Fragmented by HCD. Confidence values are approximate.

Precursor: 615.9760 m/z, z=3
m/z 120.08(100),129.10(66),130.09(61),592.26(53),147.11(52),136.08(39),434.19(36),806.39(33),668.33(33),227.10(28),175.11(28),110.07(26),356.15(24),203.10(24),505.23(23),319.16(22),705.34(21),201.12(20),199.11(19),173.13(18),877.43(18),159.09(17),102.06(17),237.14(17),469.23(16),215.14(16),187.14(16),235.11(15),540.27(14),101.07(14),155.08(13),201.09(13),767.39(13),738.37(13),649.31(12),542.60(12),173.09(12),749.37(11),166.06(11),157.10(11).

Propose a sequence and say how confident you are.
TTPEEIAQVATISAN[+0.9840]GDK [99%]

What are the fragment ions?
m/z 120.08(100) unassigned,129.10(66) y1-H2O,130.09(61) y1-NH3,592.26(53) y6,147.11(52) y1,136.08(39) unassigned,434.19(36) y4,806.39(33) y8,668.33(33) int. PEEIAQ,227.10(28) unassigned,175.11(28) a2,110.07(26) unassigned,356.15(24) int. PEE,203.10(24) b2,505.23(23) y5,319.16(22) y3,705.34(21) y7,201.12(20) unassigned,199.11(19) unassigned,173.13(18) unassigned,877.43(18) y9,159.09(17) unassigned,102.06(17) imm. E,237.14(17) unassigned,469.23(16) int. PEEI,215.14(16) unassigned,187.14(16) unassigned,235.11(15) unassigned,540.27(14) unassigned,101.07(14) imm. Q,155.08(13) unassigned,201.09(13) unassigned,767.39(13) unassigned,738.37(13) unassigned,649.31(12) unassigned,542.60(12) unassigned,173.09(12) unassigned,749.37(11) unassigned,166.06(11) unassigned,157.10(11) unassigned.

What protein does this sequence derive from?
60 kDa heat shock protein, mitochondrial (HSPD1, P10809), residues 163 to 180.

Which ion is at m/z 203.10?
Ion b2 is the peak at m/z 203.10: the first 2 residues (TT), charge 1+.

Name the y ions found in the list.
y1, y3, y4, y5, y6, y7, y8 and y9.

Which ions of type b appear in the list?
b2.